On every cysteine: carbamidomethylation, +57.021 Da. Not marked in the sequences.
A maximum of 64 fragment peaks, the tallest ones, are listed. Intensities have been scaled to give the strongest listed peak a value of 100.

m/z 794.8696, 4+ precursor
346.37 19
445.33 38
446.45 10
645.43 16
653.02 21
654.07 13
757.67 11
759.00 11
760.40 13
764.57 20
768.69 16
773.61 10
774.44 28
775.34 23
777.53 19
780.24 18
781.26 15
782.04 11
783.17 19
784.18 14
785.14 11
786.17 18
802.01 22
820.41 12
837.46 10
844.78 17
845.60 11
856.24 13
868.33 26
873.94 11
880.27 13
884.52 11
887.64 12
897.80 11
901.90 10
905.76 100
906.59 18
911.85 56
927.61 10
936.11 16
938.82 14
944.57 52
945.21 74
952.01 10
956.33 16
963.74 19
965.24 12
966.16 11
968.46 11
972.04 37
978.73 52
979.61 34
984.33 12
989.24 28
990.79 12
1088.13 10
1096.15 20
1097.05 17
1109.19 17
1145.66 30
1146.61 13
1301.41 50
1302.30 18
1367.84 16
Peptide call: LEFAHNYGITCFDSEYDQVIESIVGNR (probable, 90%)
Molecular formula: C140H206N36O47S | Calculated mass: 3175.4557 Da | Matched intensity: 18% | Cleavages seen: 7 of 26
Fragment annotation:
1301.41,b(22)-H2O++
445.33,y(4)+
1145.66,b(19)++
774.44,y(7)+
1096.15,b(18)++
346.37,y(3)+
645.43,y(6)+
936.11,y(16)++
887.64,y(8)+
446.45,y(4)+ M+1

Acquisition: Sampled organism(s): Magallana gigas. Conditions of this sample: material: gill mitochondria; extract: phosphoprotein-enriched mitochondrial proteins. Peptides were produced with trypsin as the protease. Fragment tolerance: 0.5 m/z.